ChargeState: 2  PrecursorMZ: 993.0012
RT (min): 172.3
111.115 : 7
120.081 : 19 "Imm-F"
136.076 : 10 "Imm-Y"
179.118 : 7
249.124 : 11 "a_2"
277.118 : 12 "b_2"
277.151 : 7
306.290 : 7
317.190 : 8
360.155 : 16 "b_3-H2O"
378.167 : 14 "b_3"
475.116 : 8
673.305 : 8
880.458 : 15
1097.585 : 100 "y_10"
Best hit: FETFSYLPPLTDDQIAK, weak, 60%

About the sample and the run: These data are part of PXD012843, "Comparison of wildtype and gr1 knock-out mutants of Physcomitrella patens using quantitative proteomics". Taxon: Physcomitrium patens. The sample: material: protonema; treatment: high light; time: 1 h; mixed genotypes: wild type background (plastid roGFP2 sensor line) and gr1 knockout. Proteins were proteolysed with trypsin. Which instrument and fragmentation? Q Exactive and HCD.